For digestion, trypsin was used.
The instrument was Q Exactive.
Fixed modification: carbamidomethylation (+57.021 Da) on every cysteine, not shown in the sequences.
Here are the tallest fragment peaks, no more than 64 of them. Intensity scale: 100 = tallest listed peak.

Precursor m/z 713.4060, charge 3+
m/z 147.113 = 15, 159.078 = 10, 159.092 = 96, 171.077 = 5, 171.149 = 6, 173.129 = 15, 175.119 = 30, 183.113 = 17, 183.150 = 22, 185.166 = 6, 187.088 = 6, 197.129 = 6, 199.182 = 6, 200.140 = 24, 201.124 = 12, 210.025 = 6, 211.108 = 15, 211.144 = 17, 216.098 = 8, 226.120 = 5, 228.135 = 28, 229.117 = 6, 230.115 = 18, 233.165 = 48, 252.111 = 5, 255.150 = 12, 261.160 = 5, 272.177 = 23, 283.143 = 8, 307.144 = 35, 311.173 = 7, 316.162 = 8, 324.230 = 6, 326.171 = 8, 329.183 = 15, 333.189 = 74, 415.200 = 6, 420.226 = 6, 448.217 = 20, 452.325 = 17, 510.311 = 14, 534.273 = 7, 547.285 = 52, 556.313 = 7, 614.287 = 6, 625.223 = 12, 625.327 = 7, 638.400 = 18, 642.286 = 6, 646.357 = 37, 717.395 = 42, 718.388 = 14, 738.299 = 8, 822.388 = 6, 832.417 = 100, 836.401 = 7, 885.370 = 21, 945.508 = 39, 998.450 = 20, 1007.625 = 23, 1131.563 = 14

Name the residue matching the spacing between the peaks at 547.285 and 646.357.
The gap amounts to 99.072; the matching residue is valine (V) at residue mass 99.068.

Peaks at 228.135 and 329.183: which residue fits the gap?
The gap equals 101.048 and corresponds to threonine (T), which has a residue mass of 101.048.

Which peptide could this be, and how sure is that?
#1 LNTQVKPLIWIDAVVDTGR, 99%

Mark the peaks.
int TG = 159.078, immonium W = 159.092, y1 = 175.119, int PL-CO = 183.150, a2 = 200.140, int ID-CO = 201.124, b2-NH3 = 211.108, int PL = 211.144, y4-NH3²⁺ = 216.098, b2 = 228.135, int ID = 229.117, int TQ = 230.115, b3-H2O = 311.173, y3-NH3 = 316.162, int PLI = 324.230, b3 = 329.183, y3 = 333.189, int WID = 415.200, y4 = 448.217, int KPLI = 452.325, int PLIW = 510.311, y5 = 547.285, b5 = 556.313, y6 = 646.357, y7 = 717.395, y8 = 832.417, y9 = 945.508, b9 = 1007.625

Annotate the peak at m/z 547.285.
The peak at m/z 547.285 comes from y5, that is, the last 5 residues (VDTGR), charge 1+.

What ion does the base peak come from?
The peak at m/z 832.417 is y8: the last 8 residues (DAVVDTGR), charge 1+.

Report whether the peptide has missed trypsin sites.
No missed sites.